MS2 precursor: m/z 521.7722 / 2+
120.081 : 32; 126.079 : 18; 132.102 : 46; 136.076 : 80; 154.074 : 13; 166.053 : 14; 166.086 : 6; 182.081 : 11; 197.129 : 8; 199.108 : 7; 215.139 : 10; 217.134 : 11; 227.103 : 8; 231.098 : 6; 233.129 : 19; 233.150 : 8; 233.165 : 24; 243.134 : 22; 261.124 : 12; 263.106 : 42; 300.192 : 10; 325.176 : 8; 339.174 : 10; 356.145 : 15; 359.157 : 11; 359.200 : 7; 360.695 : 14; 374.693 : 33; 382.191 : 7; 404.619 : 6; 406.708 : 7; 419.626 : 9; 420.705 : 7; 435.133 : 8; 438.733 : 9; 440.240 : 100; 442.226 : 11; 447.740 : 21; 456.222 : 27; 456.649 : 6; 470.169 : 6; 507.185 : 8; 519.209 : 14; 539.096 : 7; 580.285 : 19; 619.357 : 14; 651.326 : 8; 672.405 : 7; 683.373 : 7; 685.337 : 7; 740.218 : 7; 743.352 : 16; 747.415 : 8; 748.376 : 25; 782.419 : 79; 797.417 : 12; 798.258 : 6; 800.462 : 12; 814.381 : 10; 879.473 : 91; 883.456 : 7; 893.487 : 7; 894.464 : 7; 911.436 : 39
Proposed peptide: YPYRYPAL - 0.99
Error: +1.4 ppm
Matched intensity: 51%
Bonds covered: 7 of 7
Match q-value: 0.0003
From protein: Alpha-adducin (ADD1, P35611)
Residues: 393-400
Taxon: Homo sapiens
Precursor neutral mass: 1041.530 Da
Peak annotations:
120.081 : 32 "unknown"; 126.079 : 18 "unknown"; 132.102 : 46 "y(1)"; 136.076 : 80 "Imm-Y"; 154.074 : 13 "unknown"; 166.053 : 14 "unknown"; 166.086 : 6 "unknown"; 182.081 : 11 "unknown"; 197.129 : 8 "unknown"; 199.108 : 7 "unknown"; 215.139 : 10 "unknown"; 217.134 : 11 "unknown"; 227.103 : 8 "unknown"; 231.098 : 6 "unknown"; 233.129 : 19 "a(2)"; 233.150 : 8 "unknown"; 233.165 : 24 "unknown"; 243.134 : 22 "unknown"; 261.124 : 12 "b(2)"; 263.106 : 42 "unknown"; 300.192 : 10 "y(3)"; 325.176 : 8 "unknown"; 339.174 : 10 "unknown"; 356.145 : 15 "unknown"; 359.157 : 11 "unknown"; 359.200 : 7 "unknown"; 360.695 : 14 "unknown"; 374.693 : 33 "unknown"; 382.191 : 7 "unknown"; 404.619 : 6 "unknown"; 406.708 : 7 "unknown"; 419.626 : 9 "unknown"; 420.705 : 7 "b(6)(2+)"; 435.133 : 8 "unknown"; 438.733 : 9 "unknown"; 440.240 : 100 "y(7)(2+)"; 442.226 : 11 "unknown"; 447.740 : 21 "unknown"; 456.222 : 27 "b(7)(2+)"; 456.649 : 6 "unknown"; 470.169 : 6 "unknown"; 507.185 : 8 "unknown"; 519.209 : 14 "unknown"; 539.096 : 7 "unknown"; 580.285 : 19 "b(4)"; 619.357 : 14 "y(5)"; 651.326 : 8 "unknown"; 672.405 : 7 "unknown"; 683.373 : 7 "unknown"; 685.337 : 7 "unknown"; 740.218 : 7 "unknown"; 743.352 : 16 "b(5)"; 747.415 : 8 "unknown"; 748.376 : 25 "int PYRYPA"; 782.419 : 79 "y(6)"; 797.417 : 12 "unknown"; 798.258 : 6 "unknown"; 800.462 : 12 "unknown"; 814.381 : 10 "unknown"; 879.473 : 91 "y(7)"; 883.456 : 7 "unknown"; 893.487 : 7 "unknown"; 894.464 : 7 "unknown"; 911.436 : 39 "b(7)"

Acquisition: The sample was obtained from Homo sapiens. Sample conditions: extract: HLA-I bound peptides (immunoprecipitation). Data were acquired on peptides that had not been treated with a protease. Peptides were fragmented with HCD and the spectra were recorded on Orbitrap Fusion Lumos.